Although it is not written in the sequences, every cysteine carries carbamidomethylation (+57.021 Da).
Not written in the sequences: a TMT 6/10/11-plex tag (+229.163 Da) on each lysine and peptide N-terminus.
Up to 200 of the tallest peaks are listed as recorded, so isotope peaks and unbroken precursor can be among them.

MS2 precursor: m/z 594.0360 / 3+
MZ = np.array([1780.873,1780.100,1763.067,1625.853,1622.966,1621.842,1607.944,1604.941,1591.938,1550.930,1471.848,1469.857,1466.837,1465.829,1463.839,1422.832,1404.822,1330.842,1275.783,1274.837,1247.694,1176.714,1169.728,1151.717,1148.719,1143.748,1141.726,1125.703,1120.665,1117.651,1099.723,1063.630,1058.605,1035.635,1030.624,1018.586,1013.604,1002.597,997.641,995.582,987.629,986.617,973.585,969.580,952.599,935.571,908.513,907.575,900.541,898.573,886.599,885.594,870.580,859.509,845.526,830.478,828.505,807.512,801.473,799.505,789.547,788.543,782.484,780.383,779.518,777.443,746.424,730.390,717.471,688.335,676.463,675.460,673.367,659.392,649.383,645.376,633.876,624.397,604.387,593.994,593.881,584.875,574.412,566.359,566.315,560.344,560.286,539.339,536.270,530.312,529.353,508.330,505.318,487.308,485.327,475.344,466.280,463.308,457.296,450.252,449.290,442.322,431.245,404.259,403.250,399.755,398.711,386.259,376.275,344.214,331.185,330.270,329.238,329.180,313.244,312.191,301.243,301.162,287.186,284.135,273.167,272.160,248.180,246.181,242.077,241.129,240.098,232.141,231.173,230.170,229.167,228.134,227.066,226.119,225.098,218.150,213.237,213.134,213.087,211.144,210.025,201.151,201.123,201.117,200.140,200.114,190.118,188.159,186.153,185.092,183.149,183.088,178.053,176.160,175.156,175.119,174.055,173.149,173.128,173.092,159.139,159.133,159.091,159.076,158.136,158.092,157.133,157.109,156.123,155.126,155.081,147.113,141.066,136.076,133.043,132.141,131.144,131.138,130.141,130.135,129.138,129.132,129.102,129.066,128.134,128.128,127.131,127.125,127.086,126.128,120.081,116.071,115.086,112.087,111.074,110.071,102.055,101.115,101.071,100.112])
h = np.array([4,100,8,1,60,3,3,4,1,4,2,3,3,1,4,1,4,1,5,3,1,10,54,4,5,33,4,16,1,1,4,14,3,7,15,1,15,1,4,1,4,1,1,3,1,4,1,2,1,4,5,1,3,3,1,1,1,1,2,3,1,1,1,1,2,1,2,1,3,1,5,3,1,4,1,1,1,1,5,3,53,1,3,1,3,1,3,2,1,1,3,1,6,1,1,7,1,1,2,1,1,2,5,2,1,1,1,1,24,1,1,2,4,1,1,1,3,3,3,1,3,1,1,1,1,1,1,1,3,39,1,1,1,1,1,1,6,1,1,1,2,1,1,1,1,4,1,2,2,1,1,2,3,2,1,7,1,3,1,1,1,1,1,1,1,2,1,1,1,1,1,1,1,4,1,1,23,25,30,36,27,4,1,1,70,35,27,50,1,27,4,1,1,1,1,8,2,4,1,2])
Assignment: GYKQQLVEK (90%)
Mods: only the fixed ones
Molecular formula: C73[13C]12H141N16[15N]3O21
Calculated monoisotopic mass: 1779.0863 Da
Intensity explained: 53%
From protein: Cell division cycle and apoptosis regulator protein 1 (CCAR1, Q8IX12)
Residues: 592-600
Taxon: Homo sapiens
Precursor neutral mass: 1779.086 Da
Residues the ladder does not order: G1-Y2
Annotation: 1780.100 p; 128.134 reporter ion; 127.125 reporter ion; 230.170 cleaved tag; 130.135 reporter ion; 128.128 reporter ion; 130.141 reporter ion; 127.131 reporter ion; 126.128 reporter ion; 129.138 reporter ion; 131.138 reporter ion; 376.275 y(1); 131.144 reporter ion; 1063.630 b(5); 1176.714 b(6); 1035.635 a(5); 505.318 y(2); 1275.783 b(7); 604.387 y(3); 1148.719 a(6); 136.076 Y immonium; 935.571 b(4); 129.132 reporter ion; 1404.822 b(8); 717.471 y(4); 231.173 cleaved tag iso1; 907.575 a(4); 102.055 E immonium; 404.259 b(3)(2+); 779.518 a(3); 450.252 b(2); 487.308 y(2)-H2O; 1330.842 y(7); 973.585 y(6); 101.071 Q immonium; 845.526 y(5); 132.141 reporter ion iso1; 807.512 b(3); 828.505 y(5)-NH3

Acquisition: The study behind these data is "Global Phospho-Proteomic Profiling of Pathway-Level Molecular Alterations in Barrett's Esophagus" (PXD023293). The sample was obtained from Homo sapiens. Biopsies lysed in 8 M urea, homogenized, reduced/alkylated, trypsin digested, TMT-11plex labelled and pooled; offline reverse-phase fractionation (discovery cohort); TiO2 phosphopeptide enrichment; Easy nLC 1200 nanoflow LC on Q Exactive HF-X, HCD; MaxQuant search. Sample conditions: material: esophageal biopsy; multiplexed: Barrett's esophagus, paired adjacent normal and non-Barrett's control biopsies. Protease: trypsin. These spectra were measured on Q Exactive HF-X. The software merged each recognised isotope cluster into one peak at charge 1.